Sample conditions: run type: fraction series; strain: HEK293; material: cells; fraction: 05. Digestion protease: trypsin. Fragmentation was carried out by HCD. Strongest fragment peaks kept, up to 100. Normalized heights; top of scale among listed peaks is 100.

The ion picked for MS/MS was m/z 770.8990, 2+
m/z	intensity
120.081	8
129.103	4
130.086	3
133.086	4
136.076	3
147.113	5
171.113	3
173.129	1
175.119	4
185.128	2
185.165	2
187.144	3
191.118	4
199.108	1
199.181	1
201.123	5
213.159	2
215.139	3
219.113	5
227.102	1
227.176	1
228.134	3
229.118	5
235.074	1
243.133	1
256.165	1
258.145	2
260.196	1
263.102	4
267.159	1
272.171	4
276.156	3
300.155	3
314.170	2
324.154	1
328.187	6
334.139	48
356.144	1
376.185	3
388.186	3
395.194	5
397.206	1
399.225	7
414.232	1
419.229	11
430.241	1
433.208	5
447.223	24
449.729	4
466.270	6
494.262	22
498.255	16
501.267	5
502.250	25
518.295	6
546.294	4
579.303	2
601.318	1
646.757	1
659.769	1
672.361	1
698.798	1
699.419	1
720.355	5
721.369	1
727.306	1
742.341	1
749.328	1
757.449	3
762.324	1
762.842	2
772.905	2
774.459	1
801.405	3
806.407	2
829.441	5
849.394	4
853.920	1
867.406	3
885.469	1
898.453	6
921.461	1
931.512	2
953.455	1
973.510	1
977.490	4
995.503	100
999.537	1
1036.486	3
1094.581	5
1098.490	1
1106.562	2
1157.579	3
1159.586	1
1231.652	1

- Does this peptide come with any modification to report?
  Yes, the following: deamidation on Q13.

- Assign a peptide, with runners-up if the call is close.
  AFDLVPPEAVPEQ[+0.9840]K (prob. 0.99)

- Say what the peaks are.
  995.503: y9; 334.139: b3; 502.250: y4; 447.223: b4; 494.262: int. PPEAV; 498.255: y9^2+; 419.229: a4; 120.081: imm. F; 898.453: y8; 328.187: int. DLV; 518.295: a5; 147.113: y1; 201.123: int. DL-CO; 1094.581: y10; 395.194: int. PPEA; 229.118: int. DL; 219.113: b2; 191.118: a2; 263.102: int. FD; 977.490: y9-H2O; 449.729: y8^2+; 129.103: y1-H2O; 546.294: b5; 801.405: y7; 300.155: int. EAV; 276.156: y2; 376.185: int. FDL; 130.086: y1-NH3; 171.113: int. AV; 258.145: y2-H2O; 185.165: int. LV-CO; 213.159: int. LV; 227.102: int. PE; 397.206: int. PEAV; 324.154: int. PPE; 672.361: y6; 356.144: int. PEQ[+0.9840]; 601.318: y5; 199.108: int. PE-CO

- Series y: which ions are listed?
  y1, y2, y4, y5, y6, y7, y8, y9 and y10.

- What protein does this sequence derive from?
  Phosphopentomutase (PGM2, Q96G03), residues 269 to 282.

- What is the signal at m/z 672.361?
  m/z 672.361, ion y6, the last 6 residues (AVPEQK), charge 1+.